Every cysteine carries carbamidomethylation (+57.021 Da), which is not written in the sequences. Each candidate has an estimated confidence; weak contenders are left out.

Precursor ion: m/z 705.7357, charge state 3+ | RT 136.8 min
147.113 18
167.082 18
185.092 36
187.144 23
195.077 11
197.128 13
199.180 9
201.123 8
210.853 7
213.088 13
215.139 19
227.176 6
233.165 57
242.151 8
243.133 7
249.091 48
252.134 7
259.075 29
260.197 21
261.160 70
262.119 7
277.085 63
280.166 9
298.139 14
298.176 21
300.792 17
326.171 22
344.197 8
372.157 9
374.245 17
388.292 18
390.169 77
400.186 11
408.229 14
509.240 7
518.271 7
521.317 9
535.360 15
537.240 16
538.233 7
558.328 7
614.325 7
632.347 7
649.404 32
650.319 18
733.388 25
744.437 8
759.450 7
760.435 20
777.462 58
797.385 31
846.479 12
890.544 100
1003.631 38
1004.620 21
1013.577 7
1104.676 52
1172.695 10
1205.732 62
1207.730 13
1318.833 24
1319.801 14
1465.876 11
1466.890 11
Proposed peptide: M[+15.9949]ELFLFLTTILQNFKLK [very strong, 99%]
Calculated monoisotopic mass: 2114.1850 Da
Matched intensity: 78%
Neutral mass: 2114.185 Da
Order not fixed by the main ion series: M1-E2
Matched peaks: 147.113: y1, 260.197: y2, 388.292: y3, 535.360: y4, 649.404: y5, 777.462: y6, 890.544: y7, 1003.631: y8, 1104.676: y9, 1205.732: y10, 1465.876: y12, 277.085: b2, 390.169: b3, 537.240: b4, 650.319: b5, 797.385: b6, 760.435: y6-NH3, 213.088: b2-CH4SO, 259.075: b2-H2O, 326.171: b3-CH4SO, 372.157: b3-H2O, 733.388: b6-CH4SO, 846.479: b7-CH4SO, 249.091: a2, 509.240: a4, 187.144: int LT-CO, 197.128: int LT-H2O, 199.180: int IL-CO, 215.139: int LT, 227.176: int IL, 233.165: int LF-CO, 242.151: int LQ, 243.133: int EL, 261.160: int LF, 262.119: int NF, 374.245: int LFL, 408.229: int FLF, 518.271: int QNFK, 1466.890: y12 13C

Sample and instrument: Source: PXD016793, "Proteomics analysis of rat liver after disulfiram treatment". Species: Rattus norvegicus. Conditions of this sample: strain: Sprague-Dawley; material: liver; treatment: none (standard diet alone); dose: 0 mg/kg body weight; medium: standard diet; time: 12 weeks. Proteolysis: trypsin. Recorded with HCD fragmentation (instrument: Q Exactive).